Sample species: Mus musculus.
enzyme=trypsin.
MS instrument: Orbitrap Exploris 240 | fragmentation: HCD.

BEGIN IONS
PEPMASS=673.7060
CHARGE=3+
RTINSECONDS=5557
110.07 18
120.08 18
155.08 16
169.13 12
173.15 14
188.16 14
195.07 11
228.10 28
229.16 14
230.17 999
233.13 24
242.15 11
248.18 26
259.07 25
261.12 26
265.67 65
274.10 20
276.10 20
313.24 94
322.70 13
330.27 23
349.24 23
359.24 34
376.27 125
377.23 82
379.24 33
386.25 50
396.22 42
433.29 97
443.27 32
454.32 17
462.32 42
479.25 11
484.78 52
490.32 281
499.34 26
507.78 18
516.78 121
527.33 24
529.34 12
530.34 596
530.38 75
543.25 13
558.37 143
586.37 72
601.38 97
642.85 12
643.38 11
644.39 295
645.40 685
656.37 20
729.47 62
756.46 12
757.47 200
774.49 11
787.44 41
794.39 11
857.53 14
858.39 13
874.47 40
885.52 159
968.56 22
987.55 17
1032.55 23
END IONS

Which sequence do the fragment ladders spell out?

Precursor m/z 673.7060 at 3+ works out to 2018.096 Da neutral mass.

y ions in order from the C-terminus, measured from water plus a proton (19.018):
y1 376.27: +357.25 = K(+229.16)
y2 433.29: +57.02 = G
y3 530.34: +97.05 = P
y4 601.38: +71.04 = A
y? 787.44: +186.06 = a gap that may be W, or A + D, or E + G (this step gives no order)
y? 874.47: +87.03 = S
y? 987.55: +113.08 = L/I
The gap from the last y ion to the whole peptide (MH+) is 1031.55, which corresponds to a gap that this step does not resolve

Reading the b ions from the N-terminus, with a proton (1.007) as the start:
b1 377.23: +376.22 = F with the terminal +229.16
b2 490.32: +113.09 = L/I
b4 644.39: +154.07 = a gap that may be G + P (this step gives no order)
b5 757.47: +113.08 = L/I
b6 885.52: +128.05 = Q
b7 1032.55: +147.03 = M(+15.99)

Result: [+229.1629]-FL{154.07}LQM[+15.9949]LS{186.06}APGK[+229.1629], incomplete where a mass is shown. Each L may be isoleucine.

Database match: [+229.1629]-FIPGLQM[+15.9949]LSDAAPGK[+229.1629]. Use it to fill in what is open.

154.07 Da is PG, whose residues add up to 154.074.
186.06 Da is DA, whose residues add up to 186.064.
Calculated mass 2018.128 Da; observed 2018.096 Da.

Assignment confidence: high, 99%
Ion assignments:
y1	376.27
y2	433.29
y3	530.34
y3++	265.67
y4	601.38
y6	787.44
y7	874.47
y8	987.55
b1	377.23
b2	490.32
b4	644.39
b5	757.47
b6	885.52
b7	1032.55
y1-NH3	359.24
b7-CH4SO	968.56
a1	349.24
a2	462.32
a5	729.47
a6	857.53
internal-PG	155.08
internal-M[+15.9949]L-CO	233.13
internal-LQ	242.15
internal-M[+15.9949]L	261.12
internal-SDA	274.10
internal-QM[+15.9949]	276.10
internal-PGLQ	396.22
internal-PGLQM[+15.9949]	543.25
Imm-F	120.08
whole tag	230.17